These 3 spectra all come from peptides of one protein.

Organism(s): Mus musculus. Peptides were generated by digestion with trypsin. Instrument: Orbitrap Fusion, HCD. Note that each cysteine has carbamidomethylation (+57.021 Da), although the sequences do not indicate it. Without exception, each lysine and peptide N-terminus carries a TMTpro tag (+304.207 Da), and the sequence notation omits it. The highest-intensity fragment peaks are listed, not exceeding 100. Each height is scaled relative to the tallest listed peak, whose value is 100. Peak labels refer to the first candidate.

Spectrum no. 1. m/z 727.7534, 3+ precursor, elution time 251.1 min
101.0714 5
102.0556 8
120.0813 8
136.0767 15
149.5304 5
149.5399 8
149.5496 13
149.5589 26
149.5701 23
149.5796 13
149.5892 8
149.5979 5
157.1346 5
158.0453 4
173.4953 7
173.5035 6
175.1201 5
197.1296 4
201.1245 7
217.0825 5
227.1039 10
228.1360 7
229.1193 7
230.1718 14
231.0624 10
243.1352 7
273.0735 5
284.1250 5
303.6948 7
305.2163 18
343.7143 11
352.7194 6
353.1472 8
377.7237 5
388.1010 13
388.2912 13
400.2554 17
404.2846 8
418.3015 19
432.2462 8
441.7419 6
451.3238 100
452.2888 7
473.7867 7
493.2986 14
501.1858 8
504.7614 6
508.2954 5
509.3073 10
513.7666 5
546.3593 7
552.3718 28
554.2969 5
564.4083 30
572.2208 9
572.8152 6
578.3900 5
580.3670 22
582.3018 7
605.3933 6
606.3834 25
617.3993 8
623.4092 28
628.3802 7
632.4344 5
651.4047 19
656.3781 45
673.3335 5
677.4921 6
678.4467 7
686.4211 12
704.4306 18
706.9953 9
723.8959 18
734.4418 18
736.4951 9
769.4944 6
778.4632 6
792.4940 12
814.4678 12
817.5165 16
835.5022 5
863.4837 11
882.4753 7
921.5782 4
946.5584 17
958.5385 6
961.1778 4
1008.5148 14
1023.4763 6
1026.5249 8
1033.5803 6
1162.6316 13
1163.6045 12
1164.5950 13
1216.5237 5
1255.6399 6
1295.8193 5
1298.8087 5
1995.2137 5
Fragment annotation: y1 at 451.3238 | y2 at 564.4083 | y3 at 678.4467 | y4 at 792.4940 | b2 at 493.2986 | b3 at 606.3834 | b4 at 734.4418 | b5 at 863.4837 | b8 at 1163.6045 | a3 at 578.3900 | imm Q at 101.0714 | imm E at 102.0556 | whole tag at 305.2163
Suggested sequence: STLQEANDILNNLK (99%)
Probably co-isolated: LQASLESEVNALATK [z=3] - b2 at 546.3593 | y2 at 552.3718 | b3 at 617.3993 | y3 at 623.4092 | b4 at 704.4306 | y4 at 736.4951 | b5 at 817.5165 | y6 at 921.5782 | b6 at 946.5584 | b8 at 1162.6316

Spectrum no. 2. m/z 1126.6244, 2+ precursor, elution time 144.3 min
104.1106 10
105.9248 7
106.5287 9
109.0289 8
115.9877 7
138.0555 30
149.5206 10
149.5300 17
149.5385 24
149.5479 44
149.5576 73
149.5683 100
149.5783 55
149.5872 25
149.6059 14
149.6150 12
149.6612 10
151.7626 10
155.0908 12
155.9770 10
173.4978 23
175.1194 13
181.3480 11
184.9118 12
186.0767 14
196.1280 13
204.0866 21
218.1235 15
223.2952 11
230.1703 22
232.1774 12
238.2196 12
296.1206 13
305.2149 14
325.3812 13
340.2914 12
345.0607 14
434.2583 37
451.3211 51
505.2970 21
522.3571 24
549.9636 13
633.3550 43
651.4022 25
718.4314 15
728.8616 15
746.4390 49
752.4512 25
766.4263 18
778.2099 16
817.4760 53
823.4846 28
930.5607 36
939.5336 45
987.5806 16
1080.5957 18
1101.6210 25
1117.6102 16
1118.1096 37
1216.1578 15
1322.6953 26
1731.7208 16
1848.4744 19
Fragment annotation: y1 at 451.3211 | y2 at 522.3571 | y3 at 651.4022 | y4 at 752.4512 | y5 at 823.4846 | y8 at 1080.5957 | y11 at 1322.6953 | b1 at 434.2583 | b2 at 505.2970 | b3 at 633.3550 | b4 at 746.4390 | b5 at 817.4760 | b6 at 930.5607 | b7 at 987.5806 | b8 at 1101.6210 | precursor-H2O(2+) at 1117.6102 | precursor-NH3(2+) at 1118.1096 | whole tag at 305.2149
Suggested sequence: EAQLALGNAAADATEAK (99%)

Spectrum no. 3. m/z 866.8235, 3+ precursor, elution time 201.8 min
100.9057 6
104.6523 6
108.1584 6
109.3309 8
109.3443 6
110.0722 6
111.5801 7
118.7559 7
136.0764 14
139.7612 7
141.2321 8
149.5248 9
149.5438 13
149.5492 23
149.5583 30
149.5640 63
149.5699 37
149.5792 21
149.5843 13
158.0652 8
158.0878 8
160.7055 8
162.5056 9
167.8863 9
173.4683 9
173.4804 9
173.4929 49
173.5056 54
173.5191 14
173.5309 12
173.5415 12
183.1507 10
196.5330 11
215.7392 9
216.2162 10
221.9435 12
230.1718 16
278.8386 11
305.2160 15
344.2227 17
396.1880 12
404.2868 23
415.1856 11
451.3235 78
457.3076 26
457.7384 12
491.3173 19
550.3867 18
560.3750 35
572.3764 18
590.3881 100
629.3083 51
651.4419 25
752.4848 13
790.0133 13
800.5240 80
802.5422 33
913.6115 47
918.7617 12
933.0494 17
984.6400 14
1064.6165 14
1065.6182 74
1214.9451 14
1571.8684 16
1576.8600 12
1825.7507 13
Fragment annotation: y1 at 451.3235 | y2 at 550.3867 | y3 at 651.4419 | y4 at 752.4848 | y7 at 1065.6182 | b1 at 404.2868 | b2 at 491.3173 | b3 at 590.3881 | b5 at 800.5240 | b6 at 913.6115 | b7 at 984.6400 | b3-H2O at 572.3764 | int PSET at 415.1856 | imm Y at 136.0764 | whole tag at 305.2160
Suggested sequence: VSVPLIAQGNSYPSETTVK (99%)

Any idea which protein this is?
Laminin subunit gamma-1 (Lamc1, P02468).